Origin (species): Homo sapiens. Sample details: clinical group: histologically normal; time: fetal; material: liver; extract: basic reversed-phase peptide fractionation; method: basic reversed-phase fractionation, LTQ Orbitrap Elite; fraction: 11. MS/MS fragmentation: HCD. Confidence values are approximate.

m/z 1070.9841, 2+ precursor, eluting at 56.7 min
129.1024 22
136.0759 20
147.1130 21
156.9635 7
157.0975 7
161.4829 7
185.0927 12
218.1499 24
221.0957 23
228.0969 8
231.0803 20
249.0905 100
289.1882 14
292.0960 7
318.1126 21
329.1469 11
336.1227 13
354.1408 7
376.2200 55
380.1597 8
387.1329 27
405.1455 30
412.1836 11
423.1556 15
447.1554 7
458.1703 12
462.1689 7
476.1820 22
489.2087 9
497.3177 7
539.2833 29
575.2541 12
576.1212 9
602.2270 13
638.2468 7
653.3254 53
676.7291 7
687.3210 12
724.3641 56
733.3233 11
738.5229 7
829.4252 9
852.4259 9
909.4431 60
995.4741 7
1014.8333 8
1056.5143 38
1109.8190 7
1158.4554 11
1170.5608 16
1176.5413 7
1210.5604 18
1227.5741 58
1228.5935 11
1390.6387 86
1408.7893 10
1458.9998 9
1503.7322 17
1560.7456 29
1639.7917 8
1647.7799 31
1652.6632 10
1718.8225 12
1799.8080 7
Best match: M[+15.9949]TSSASGIYGNFGQANYSAAK
Confidence: confident
Close rivals: n/a
Formula: C91H137N25O33S
Theoretical neutral mass: 2139.9531 Da
Intensity explained: 75%
Bond coverage: 19 of 20
Source protein: Peroxisomal multifunctional enzyme type 2 (HSD17B4, P51659)
Precursor neutral mass: 2139.954 Da
Residues whose order the peaks leave open: M1-T2
Peaks accounted for:
129.1024	y1-H2O+
136.0759	immonium Y
147.1130	y1+
185.0927	b2-CH4SO+
218.1499	y2+
221.0957	a2+
231.0803	b2-H2O+
249.0905	b2+
289.1882	y3+
318.1126	b3-H2O+
336.1227	b3+
376.2200	y4+
405.1455	b4-H2O+
423.1556	b4+
476.1820	b5-H2O+
539.2833	y5+
638.2468	b7+
653.3254	y6+
724.3641	y7+
733.3233	b8-H2O+
852.4259	y8+
909.4431	y9+
1056.5143	y10+
1170.5608	y11+
1210.5604	y12-NH3+
1227.5741	y12+
1390.6387	y13+
1503.7322	y14+
1560.7456	y15+
1647.7799	y16+
1718.8225	y17+